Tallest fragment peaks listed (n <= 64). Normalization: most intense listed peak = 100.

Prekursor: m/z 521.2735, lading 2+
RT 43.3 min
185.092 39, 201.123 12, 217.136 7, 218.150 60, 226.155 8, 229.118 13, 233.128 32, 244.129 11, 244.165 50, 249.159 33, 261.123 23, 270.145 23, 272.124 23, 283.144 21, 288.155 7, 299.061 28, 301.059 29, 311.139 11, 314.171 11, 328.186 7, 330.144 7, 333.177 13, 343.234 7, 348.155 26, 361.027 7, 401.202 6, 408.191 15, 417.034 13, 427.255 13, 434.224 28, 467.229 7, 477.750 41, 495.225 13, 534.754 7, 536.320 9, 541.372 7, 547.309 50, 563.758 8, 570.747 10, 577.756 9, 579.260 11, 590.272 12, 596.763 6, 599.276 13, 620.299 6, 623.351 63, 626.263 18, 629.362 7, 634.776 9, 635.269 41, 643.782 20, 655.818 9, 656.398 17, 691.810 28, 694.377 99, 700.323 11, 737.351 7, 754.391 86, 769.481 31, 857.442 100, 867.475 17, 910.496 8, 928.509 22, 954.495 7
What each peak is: 536.320 y4, 623.351 y5 +S, 754.391 y6 +M, 867.475 y7 +I, 288.155 b3 +SSI, 270.145 b3-H2O
Call: SSIMSTLFR, 99%
Molecular formula: C45H76N12O14S
Calculated monoisotopic mass: 1040.5325 Da
Intensity explained: 15%
Backbone bonds with an ion: 4 of 8
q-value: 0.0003
Observed mass: 1040.532 Da

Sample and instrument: The sample under study is from Thermochaetoides thermophila. Proteins were proteolysed with trypsin. Run on Orbitrap Fusion Lumos, fragmented with HCD.